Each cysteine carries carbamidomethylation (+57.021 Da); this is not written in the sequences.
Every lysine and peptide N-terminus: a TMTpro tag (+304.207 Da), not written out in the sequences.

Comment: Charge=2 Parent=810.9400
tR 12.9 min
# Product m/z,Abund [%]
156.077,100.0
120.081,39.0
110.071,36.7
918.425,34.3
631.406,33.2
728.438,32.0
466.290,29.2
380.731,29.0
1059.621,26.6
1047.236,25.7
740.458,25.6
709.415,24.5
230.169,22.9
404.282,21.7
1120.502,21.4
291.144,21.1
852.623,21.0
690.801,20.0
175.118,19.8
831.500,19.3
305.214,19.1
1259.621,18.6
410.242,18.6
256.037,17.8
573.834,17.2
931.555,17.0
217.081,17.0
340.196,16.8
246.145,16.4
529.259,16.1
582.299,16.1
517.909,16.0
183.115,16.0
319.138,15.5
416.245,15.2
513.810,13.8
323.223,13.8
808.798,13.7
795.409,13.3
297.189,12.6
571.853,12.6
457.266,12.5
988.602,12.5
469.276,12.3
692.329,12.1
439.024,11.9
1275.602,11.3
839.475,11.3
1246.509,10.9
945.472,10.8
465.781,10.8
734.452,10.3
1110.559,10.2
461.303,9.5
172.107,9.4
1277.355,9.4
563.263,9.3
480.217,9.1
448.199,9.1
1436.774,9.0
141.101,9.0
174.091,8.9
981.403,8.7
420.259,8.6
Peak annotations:
y1 +H 156.077
y2 +Y 319.138
y4 +LM 563.263
b1 +V 404.282
b3 +LN 631.406
b5 +EA 831.500
imm(H) 110.071
tag ion 305.214
Sequences that fit:
1. VLNEAVGALMYH (confidence 99%)
Formula: C67[13C]7H118N16[15N]2O20S
Precursor mass error: -0.7 ppm
Intensity explained: 22%
Bond coverage: 6 of 11
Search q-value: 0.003
Protein match: C-terminal-binding protein 1 (CTBP1, Q13363)
Position in protein: 66-77
Organism: Homo sapiens
Cleavage: one end was not made by the enzyme
Order not shown by the fragments: L2-N3, E4-A5, V6-A8, L9-M10

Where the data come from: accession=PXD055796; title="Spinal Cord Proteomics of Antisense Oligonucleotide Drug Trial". Sample organism: Homo sapiens. Recorded for this sample: run type: fraction series; material: spinal cord tissue; extract: high-pH reversed-phase peptide fraction; fraction: 05. Enzymatic digestion was performed using trypsin. The measurements used Orbitrap Astral as the mass spectrometer and HCD for fragmentation.